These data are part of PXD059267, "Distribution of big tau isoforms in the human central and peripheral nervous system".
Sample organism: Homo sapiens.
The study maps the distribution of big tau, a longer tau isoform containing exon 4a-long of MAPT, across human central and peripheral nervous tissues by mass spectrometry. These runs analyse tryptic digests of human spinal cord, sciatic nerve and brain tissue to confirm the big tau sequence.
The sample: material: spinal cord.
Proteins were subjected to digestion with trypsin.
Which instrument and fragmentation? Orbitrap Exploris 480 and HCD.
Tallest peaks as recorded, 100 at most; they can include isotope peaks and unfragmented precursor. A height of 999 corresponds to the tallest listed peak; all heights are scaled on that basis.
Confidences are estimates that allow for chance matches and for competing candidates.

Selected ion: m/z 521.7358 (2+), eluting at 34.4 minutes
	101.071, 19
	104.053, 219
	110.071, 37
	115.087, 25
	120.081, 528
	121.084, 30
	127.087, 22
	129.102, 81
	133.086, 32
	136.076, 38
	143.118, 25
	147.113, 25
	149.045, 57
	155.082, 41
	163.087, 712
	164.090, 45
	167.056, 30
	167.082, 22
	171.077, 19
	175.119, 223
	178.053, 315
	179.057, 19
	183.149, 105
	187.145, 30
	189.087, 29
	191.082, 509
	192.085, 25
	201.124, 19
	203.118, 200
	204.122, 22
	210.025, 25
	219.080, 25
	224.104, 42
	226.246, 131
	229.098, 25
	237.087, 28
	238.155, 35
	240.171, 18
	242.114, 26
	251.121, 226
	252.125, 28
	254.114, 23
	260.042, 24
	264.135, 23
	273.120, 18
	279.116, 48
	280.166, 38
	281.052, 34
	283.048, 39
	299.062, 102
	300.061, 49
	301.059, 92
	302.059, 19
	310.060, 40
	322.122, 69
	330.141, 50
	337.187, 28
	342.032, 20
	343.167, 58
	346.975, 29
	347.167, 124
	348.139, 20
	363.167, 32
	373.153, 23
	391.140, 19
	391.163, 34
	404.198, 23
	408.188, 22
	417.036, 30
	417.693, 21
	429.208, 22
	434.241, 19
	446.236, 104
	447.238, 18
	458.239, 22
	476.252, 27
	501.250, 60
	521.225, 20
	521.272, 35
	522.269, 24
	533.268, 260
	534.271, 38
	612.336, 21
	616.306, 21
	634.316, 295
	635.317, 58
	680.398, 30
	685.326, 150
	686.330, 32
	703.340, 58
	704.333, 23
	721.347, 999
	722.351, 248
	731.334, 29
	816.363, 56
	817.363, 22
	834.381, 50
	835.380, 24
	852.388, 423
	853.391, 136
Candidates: {"[+43.0058]-FMSTSVGDR": "very likely"}
Monoisotopic mass: 1041.4549 Da
Precursor error: +2.0 ppm
Intensity explained: 63%
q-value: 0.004
Order not shown by the fragments: G7-D8
Annotation:
mz,ion
721.347,y7
163.087,a1
120.081,Imm-F
191.082,b1
852.388,y8
634.316,y6
533.268,y5
722.351,y7 M+1
175.119,y1
104.053,Imm-M
853.391,y8 M+1
347.167,y3
446.236,y4
322.122,b2
703.340,y7-H2O
635.317,y6 M+1
330.141,y3-NH3
834.381,y8-H2O
164.090,a1 M+1
534.271,y5 M+1
121.084,Imm-F M+1
189.087,internal-ST
219.080,internal-MS
192.085,b1 M+1
835.380,y8-H2O M+1
429.208,y4-NH3
616.306,y6-H2O
417.693,y8-H2O^2
391.140,b3-H2O
171.077,internal-ST-H2O
273.120,y2-NH3
447.238,y4 M+1